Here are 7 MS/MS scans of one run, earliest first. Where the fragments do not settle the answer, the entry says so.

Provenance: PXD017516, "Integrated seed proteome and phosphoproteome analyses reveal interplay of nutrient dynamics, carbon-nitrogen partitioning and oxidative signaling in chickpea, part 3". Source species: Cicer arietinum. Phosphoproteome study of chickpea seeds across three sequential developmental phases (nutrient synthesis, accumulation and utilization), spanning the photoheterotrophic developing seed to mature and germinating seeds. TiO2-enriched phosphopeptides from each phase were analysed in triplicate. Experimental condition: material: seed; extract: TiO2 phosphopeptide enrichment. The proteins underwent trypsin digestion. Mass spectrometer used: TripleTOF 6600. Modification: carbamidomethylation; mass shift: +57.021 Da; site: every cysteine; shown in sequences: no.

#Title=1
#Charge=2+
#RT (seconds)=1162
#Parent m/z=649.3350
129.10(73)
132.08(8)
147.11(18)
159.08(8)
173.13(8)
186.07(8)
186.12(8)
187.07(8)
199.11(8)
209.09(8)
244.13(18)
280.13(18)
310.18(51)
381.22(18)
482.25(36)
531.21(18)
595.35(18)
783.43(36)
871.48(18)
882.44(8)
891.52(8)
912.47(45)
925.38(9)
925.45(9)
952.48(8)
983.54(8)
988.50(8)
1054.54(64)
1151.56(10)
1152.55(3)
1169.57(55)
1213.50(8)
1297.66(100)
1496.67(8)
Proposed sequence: KDAAESTLTAYK
Confidence: 0.99
Monoisotopic mass: 1296.6561 Da; Matched intensity: 74%; Taxon: Cicer arietinum; Observed mass: 1296.655 Da
Fragment matches:
m/z 1297.66: p
m/z 129.10: y1-H2O
m/z 1054.54: y10
m/z 1169.57: y11
m/z 310.18: y2
m/z 912.47: y8
m/z 482.25: y4
m/z 783.43: y7
m/z 147.11: y1
m/z 381.22: y3
m/z 595.35: y5
m/z 1151.56: b11
m/z 187.07: internal DA
m/z 988.50: b10
m/z 1152.55: y11-NH3

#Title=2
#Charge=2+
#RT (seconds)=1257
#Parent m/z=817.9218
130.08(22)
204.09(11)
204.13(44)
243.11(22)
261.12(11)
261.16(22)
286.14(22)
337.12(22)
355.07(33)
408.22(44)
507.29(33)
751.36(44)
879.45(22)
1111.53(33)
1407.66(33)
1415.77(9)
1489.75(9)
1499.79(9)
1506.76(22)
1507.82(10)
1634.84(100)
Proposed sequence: KVEGENVKDEVFGGK
Confidence: 0.99
Monoisotopic mass: 1633.8312 Da; Matched intensity: 73%; Taxon: Cicer arietinum; Observed mass: 1633.829 Da
Fragment matches:
m/z 1634.84: p
m/z 204.13: y2
m/z 408.22: y4
m/z 751.36: y7
m/z 507.29: y5
m/z 1111.53: b10-NH3
m/z 1407.66: y13
m/z 879.45: y8
m/z 261.16: y3
m/z 286.14: internal VEG
m/z 1506.76: y14

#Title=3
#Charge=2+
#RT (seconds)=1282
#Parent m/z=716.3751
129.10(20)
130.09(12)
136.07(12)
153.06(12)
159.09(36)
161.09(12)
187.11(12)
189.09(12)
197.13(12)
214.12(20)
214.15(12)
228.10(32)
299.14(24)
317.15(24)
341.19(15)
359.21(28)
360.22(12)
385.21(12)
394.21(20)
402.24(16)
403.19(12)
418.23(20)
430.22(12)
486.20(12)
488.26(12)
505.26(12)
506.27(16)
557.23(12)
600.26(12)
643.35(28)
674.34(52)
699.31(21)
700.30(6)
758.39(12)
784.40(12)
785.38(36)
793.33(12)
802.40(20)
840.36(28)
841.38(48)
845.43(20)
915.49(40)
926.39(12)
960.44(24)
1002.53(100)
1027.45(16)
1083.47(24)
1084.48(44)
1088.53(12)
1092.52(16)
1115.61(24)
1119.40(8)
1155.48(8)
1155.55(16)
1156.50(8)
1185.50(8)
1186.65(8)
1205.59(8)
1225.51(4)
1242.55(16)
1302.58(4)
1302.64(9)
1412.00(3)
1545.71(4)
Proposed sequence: GSTALSIQGQENVK
Confidence: 0.99
Monoisotopic mass: 1430.7365 Da; Matched intensity: 37%; Taxon: Cicer arietinum; Observed mass: 1430.736 Da
Fragment matches:
m/z 1002.53: y9
m/z 674.34: y6
m/z 915.49: y8
m/z 785.38: y7-NH3
m/z 228.10: b3-H2O
m/z 299.14: b4-H2O
m/z 317.15: b4
m/z 1115.61: y10
m/z 129.10: y1-H2O
m/z 802.40: y7
m/z 130.09: y1-NH3
m/z 360.22: y3
m/z 430.22: b5
m/z 758.39: b8
m/z 784.40: y7-H2O
m/z 1186.65: y11

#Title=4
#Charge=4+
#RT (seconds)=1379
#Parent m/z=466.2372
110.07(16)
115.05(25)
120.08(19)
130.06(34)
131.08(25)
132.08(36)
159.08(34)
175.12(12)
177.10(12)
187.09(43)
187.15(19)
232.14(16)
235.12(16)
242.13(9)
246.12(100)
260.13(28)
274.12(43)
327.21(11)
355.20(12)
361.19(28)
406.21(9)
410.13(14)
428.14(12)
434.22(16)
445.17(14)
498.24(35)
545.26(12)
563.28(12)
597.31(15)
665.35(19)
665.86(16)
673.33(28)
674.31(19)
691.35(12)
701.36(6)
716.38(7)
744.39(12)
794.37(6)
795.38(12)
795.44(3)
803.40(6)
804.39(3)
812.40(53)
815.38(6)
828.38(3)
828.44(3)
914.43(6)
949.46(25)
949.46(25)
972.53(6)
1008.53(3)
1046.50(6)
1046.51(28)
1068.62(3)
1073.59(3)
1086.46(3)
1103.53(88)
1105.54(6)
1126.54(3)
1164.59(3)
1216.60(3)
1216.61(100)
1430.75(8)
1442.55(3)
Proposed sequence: SWTGTIIGPHNTVHEGR
Confidence: 0.99
Monoisotopic mass: 1860.9231 Da; Matched intensity: 55%; Taxon: Cicer arietinum; Observed mass: 1860.920 Da
Fragment matches:
m/z 1216.61: y11
m/z 246.12: a2
m/z 1103.53: y10
m/z 812.40: y7
m/z 274.12: b2
m/z 498.24: y4
m/z 260.13: internal TGT
m/z 361.19: y3
m/z 1046.51: y9
m/z 949.46: y8
m/z 665.35: y12++
m/z 110.07: Imm-H
m/z 232.14: y2
m/z 597.31: y5
m/z 175.12: y1
m/z 563.28: b16+++
m/z 744.39: y14++
m/z 795.38: y7-NH3
m/z 406.21: y11+++
m/z 1430.75: y13
m/z 1164.59: b11

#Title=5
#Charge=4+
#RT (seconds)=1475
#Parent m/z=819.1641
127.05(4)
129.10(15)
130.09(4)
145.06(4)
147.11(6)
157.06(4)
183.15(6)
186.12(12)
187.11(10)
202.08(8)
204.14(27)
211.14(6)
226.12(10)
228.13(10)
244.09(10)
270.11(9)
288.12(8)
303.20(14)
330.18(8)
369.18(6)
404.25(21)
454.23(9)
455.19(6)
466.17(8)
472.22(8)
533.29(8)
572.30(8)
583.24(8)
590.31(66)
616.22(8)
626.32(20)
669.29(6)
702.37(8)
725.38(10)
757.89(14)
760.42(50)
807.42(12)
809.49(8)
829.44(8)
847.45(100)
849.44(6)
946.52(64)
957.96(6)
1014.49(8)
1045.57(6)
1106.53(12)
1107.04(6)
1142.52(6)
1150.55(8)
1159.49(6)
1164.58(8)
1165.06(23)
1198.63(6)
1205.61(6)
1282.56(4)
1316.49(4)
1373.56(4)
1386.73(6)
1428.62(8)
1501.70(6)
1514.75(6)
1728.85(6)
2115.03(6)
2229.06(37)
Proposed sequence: VKKPIENMTSSGNQVDQGGGSNVVSGIGETVGK
Confidence: 0.99
Monoisotopic mass: 3272.6307 Da; Matched intensity: 69%; Taxon: Cicer arietinum; Observed mass: 3272.627 Da
Fragment matches:
m/z 847.45: y9
m/z 590.31: y6
m/z 946.52: y10
m/z 760.42: y8
m/z 2229.06: b22
m/z 204.14: y2
m/z 404.25: y4
m/z 303.20: y3
m/z 757.89: b14++
m/z 1106.53: b22-NH3++
m/z 186.12: y2-H2O
m/z 807.42: b15++
m/z 187.11: y2-NH3
m/z 228.13: internal QV
m/z 270.11: internal GET-H2O
m/z 454.23: internal PIEN
m/z 1164.58: b23++
m/z 829.44: y9-H2O
m/z 202.08: internal SN
m/z 288.12: internal GET
m/z 533.29: y5
m/z 572.30: y6-H2O
m/z 809.49: b7
m/z 1014.49: b20++
m/z 1514.75: b14
m/z 147.11: y1
m/z 211.14: b2-NH3
m/z 1045.57: y11
m/z 1728.85: b16
m/z 2115.03: b21
m/z 130.09: y1-NH3

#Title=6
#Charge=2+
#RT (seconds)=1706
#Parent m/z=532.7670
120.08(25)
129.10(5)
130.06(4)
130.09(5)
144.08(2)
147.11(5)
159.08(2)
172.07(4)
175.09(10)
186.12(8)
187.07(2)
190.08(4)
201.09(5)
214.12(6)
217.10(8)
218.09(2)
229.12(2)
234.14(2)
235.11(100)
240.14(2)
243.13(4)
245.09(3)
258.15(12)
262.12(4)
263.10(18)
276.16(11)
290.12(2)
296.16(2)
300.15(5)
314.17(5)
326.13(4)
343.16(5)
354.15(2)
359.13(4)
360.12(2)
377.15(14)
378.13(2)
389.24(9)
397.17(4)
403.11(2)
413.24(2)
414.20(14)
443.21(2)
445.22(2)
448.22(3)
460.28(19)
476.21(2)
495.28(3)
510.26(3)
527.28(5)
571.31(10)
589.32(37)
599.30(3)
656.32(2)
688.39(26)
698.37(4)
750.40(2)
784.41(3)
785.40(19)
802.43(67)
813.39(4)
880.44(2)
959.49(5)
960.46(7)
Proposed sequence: DFNVEALEK
Confidence: 0.99
Monoisotopic mass: 1063.5186 Da; Matched intensity: 81%; Taxon: Cicer arietinum; Observed mass: 1063.519 Da
Fragment matches:
m/z 235.11: a2
m/z 802.43: y7
m/z 589.32: y5
m/z 688.39: y6
m/z 120.08: Imm-F
m/z 460.28: y4
m/z 785.40: y7-NH3
m/z 263.10: b2
m/z 377.15: b3
m/z 414.20: internal NVEA
m/z 258.15: y2-H2O
m/z 276.16: y2
m/z 571.31: y5-H2O
m/z 389.24: y3
m/z 186.12: internal NV-CO
m/z 214.12: internal NV
m/z 343.16: internal NVE
m/z 300.15: internal VEA
m/z 147.11: y1
m/z 129.10: y1-H2O
m/z 130.09: y1-NH3
m/z 201.09: internal EA
m/z 262.12: internal FN
m/z 359.13: b3-H2O
m/z 243.13: internal LE
m/z 245.09: b2-H2O
m/z 784.41: y7-H2O
m/z 448.22: a4
m/z 229.12: internal VE
m/z 443.21: internal EALE
m/z 413.24: internal VEAL
m/z 360.12: b3-NH3
m/z 476.21: b4

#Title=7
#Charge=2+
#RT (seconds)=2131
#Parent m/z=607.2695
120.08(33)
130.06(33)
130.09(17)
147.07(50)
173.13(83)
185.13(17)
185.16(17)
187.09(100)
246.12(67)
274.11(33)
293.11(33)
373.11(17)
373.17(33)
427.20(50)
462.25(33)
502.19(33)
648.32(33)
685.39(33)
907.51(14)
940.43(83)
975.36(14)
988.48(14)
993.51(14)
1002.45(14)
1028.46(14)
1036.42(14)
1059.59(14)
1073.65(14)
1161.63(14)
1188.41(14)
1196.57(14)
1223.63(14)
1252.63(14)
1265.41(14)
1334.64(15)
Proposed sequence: SWYEWWEK
Confidence: 0.80
Lower-ranked matches: anything else (0.20)
Observed mass: 1212.524 Da
Fragment matches:
m/z 940.43: y6
m/z 246.12: a2
m/z 274.11: b2
m/z 648.32: y4
m/z 130.09: y1-NH3